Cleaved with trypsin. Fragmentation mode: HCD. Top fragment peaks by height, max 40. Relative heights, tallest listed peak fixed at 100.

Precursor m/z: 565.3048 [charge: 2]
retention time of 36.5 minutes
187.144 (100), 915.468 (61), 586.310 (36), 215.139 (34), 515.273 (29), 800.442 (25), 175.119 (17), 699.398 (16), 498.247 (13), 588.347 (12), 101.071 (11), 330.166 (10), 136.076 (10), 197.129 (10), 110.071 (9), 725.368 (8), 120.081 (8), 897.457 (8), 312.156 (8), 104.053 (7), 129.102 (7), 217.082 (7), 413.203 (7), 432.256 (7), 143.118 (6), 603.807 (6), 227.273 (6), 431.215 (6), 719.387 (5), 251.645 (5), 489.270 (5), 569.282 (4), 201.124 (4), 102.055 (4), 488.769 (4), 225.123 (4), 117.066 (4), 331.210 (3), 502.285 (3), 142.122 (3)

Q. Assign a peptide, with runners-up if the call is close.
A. TLDTIAPGWR [99%]

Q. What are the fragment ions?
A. {"175.119": "y1", "515.273": "y4", "586.310": "y5", "699.398": "y6", "800.442": "y7", "915.468": "y8", "215.139": "b2", "330.166": "b3", "431.215": "b4", "498.247": "y4-NH3", "569.282": "y5-NH3", "897.457": "y8-H2O", "197.129": "b2-H2O", "312.156": "b3-H2O", "413.203": "b4-H2O", "187.144": "a2", "217.082": "internal DT"}